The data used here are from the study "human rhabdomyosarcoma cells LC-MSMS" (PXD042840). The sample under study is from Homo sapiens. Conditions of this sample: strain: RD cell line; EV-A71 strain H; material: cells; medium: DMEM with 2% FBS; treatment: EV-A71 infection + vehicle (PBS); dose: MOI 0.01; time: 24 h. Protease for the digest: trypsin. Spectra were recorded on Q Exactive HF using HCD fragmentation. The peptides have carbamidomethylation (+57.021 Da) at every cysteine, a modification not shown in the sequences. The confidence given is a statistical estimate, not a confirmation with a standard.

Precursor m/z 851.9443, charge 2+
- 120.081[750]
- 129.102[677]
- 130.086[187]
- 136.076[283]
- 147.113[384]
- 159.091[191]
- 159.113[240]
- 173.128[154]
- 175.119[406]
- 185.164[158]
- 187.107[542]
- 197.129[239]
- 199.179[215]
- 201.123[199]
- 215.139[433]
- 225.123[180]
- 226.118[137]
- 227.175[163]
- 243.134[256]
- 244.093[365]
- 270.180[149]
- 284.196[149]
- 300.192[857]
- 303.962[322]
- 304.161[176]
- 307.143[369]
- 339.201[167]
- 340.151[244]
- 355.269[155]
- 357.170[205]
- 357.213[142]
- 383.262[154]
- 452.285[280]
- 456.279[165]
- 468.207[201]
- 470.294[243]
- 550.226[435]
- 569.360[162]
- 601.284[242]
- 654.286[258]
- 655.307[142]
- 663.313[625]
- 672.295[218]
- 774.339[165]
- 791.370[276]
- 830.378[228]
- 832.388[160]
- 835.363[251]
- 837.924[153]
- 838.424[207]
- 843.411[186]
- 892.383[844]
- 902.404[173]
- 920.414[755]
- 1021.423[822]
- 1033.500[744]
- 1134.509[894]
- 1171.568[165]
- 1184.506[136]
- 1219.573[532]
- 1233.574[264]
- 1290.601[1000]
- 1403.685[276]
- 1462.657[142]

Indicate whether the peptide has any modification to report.
Negative.

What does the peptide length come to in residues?
16 amino acid residues.

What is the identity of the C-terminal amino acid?
It is arginine (R).

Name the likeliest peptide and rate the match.
SVIIGVIEGGDVMEER (near certain, 99%)

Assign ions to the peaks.
- 159.11: a2
- 175.12: y1
- 187.11: b2
- 244.09: EGG internal
- 270.18: IGV internal
- 284.20: IIG internal
- 300.19: b3
- 304.16: y2
- 383.26: VIIG internal
- 452.29: b5-H2O
- 470.29: b5
- 569.36: b6
- 663.31: y5
- 835.36: y7
- 892.38: y8
- 1021.42: y9
- 1134.51: y10
- 1233.57: y11
- 1290.60: y12
- 1403.69: y13